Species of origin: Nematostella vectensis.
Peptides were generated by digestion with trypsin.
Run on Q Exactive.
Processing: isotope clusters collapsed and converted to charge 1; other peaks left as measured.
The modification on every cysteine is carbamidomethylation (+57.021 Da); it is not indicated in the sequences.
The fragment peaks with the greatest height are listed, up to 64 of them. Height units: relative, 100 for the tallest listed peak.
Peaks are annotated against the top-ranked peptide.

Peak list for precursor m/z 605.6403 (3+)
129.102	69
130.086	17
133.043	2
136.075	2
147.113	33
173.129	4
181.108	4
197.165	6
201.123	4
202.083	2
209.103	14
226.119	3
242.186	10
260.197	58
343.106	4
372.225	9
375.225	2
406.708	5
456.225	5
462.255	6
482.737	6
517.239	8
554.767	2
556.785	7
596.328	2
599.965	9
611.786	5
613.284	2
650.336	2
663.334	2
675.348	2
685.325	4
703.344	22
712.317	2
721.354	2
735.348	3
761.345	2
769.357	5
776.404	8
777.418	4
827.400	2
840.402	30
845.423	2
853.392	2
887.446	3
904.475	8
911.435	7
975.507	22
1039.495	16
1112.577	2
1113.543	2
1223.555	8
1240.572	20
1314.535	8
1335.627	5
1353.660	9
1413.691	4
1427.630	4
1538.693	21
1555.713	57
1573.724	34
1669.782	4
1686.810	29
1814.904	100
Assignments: 147.113 y1, 260.197 y2, 375.225 y3, 462.255 y4, 776.404 y7, 904.475 y8, 975.507 y9, 1112.577 y10, 556.785 y10++, 1413.691 y13, 1573.724 y14, 1686.810 y15, 242.186 b2, 517.239 b4, 703.344 b6, 840.402 b7, 911.435 b8, 456.225 b8++, 1039.495 b9, 1240.572 b11, 1353.660 b12, 1555.713 b14, 129.102 y1-H2O, 130.086 y1-NH3, 887.446 y8-NH3, 1669.782 y15-NH3, 685.325 b6-H2O, 554.767 b10-H2O++, 1223.555 b11-NH3, 611.786 b11-H2O++, 1335.627 b12-H2O, 1538.693 b14-NH3, 769.357 b14-H2O++, 675.348 a6, 599.965 precursor-NH3+++, 1814.904 precursor, 173.129 LS-CO internal, 181.108 HA-CO internal, 201.123 LS internal, 202.083 SN internal, 209.103 HA internal, 133.043 imm C(cam)
Sequence: KLCDSVHAQSNLSDIK
Confidence: secure, 99%
Modified residues: only the fixed ones; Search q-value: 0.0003; Organism: Nematostella vectensis; Measured neutral mass: 1813.899 Da